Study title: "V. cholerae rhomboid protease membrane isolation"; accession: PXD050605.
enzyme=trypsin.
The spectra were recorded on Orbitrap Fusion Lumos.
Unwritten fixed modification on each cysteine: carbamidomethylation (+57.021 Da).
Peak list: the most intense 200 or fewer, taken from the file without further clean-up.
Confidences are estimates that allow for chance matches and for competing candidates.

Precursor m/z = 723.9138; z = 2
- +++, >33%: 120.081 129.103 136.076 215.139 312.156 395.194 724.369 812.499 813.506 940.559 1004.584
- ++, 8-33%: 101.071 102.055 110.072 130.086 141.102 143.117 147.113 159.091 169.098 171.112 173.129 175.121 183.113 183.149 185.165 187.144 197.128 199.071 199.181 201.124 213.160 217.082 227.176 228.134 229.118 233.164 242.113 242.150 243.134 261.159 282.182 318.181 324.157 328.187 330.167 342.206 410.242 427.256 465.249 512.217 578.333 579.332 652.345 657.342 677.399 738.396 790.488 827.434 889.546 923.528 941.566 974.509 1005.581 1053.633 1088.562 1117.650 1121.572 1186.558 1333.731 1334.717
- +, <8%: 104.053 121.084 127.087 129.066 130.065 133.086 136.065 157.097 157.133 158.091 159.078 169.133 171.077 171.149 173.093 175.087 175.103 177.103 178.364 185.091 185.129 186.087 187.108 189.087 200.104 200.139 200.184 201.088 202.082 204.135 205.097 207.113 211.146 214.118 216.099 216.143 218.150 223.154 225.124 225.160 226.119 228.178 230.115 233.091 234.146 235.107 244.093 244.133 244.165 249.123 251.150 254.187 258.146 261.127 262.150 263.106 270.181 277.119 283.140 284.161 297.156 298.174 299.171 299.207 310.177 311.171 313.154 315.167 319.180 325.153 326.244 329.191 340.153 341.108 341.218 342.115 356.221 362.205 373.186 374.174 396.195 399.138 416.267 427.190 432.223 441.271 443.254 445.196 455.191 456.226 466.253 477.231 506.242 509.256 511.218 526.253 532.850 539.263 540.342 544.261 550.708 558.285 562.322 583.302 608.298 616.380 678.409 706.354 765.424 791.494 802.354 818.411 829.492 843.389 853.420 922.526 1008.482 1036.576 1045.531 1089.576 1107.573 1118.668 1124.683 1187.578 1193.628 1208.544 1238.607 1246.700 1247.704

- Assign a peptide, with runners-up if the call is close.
  ISEIDVLVLFGNK
ID confidence: firm

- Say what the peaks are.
  imm E (102.055); imm F (120.081); imm F isotope (121.084); y1-H2O (129.103); y1-NH3 (130.086); y1 (147.113); a2 (173.129); b2-H2O (183.113); b2 (201.124); y2-NH3 (244.133); y2 (261.159); b3-H2O (312.156); y3 (318.181); int LVL (326.244); int IDV (328.187); int IDV isotope (329.191); b3 (330.167); int DVLV (427.256); int LFGN (432.223); int IDVL (441.271); b4 (443.254); int SEID (445.196); y4 (465.249); y4 isotope (466.253); b5 (558.285); y5 (578.333); y5 isotope (579.332); b6 (657.342); y6 (677.399); y6 isotope (678.409); y7 (790.488); y7 isotope (791.494); y8 (889.546); y9 (1004.584); y9 isotope (1005.581); y10 (1117.650); y11 (1246.700); y11 isotope (1247.704); y12 (1333.731)

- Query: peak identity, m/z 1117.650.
  m/z 1117.650 is assigned as y10, that is, the last 10 residues (IDVLVLFGNK), charge 1+.